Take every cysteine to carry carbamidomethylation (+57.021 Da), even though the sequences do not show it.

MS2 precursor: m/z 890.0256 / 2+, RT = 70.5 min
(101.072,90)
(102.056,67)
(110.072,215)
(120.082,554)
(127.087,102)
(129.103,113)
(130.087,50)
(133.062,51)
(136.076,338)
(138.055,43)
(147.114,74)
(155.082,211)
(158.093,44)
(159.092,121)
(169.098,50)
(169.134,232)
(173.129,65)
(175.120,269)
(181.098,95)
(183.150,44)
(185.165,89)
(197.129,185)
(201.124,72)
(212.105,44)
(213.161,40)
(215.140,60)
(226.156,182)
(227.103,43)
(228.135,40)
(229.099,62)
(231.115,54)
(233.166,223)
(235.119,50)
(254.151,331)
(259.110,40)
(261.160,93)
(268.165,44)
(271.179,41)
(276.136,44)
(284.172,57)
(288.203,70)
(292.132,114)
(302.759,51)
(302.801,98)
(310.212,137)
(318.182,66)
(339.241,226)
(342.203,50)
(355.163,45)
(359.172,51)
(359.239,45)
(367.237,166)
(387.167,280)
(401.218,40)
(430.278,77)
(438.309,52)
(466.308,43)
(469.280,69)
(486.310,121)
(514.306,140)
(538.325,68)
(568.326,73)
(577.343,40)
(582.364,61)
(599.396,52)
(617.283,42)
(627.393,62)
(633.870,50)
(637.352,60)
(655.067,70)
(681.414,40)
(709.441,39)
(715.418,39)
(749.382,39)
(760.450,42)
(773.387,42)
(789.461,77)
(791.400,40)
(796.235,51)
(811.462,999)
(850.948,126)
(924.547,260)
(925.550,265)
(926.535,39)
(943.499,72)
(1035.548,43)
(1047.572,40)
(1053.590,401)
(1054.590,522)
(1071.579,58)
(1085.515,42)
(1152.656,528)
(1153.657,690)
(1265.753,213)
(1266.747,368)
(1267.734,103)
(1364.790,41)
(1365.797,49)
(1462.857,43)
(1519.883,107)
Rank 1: FLGPVIVEIPHFAALR (prob. 99%)
Modifications: none; Molecular formula: C87H135N21O19; Theoretical neutral mass: 1778.0243 Da; Precursor error: +6.9 ppm; Cleavages seen: 13 of 15
Assigned peaks: 102.056 -> immonium E | 110.072 -> immonium H | 120.082 -> immonium F | 158.093 -> y1-NH3 | 175.120 -> y1 | 233.166 -> a2 | 254.151 -> internal-GPV | 261.160 -> b2 | 268.165 -> internal-LGP | 271.179 -> y2-NH3 | 288.203 -> y2 | 310.212 -> internal-PVI | 318.182 -> b3 | 342.203 -> internal-IVE | 359.239 -> y3 | 367.237 -> internal-LGPV | 430.278 -> y4 | 486.310 -> a5 | 514.306 -> b5 | 538.325 -> internal-PVIVE | 568.326 -> y10-NH3^2 | 577.343 -> y5 | 599.396 -> a6 | 627.393 -> b6 | 637.352 -> internal-PHFAAL | 811.462 -> y7 | 924.547 -> y8 | 925.550 -> y8 M+1 | 1053.590 -> y9 | 1054.590 -> y9 M+1 | 1152.656 -> y10 | 1153.657 -> y10 M+1 | 1265.753 -> y11 | 1364.790 -> y12 | 1365.797 -> y12 M+1

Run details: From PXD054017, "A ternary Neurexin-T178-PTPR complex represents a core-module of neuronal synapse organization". The study covers Mus musculus and Rattus norvegicus. The digest was prepared with trypsin. The method of fragmentation was HCD.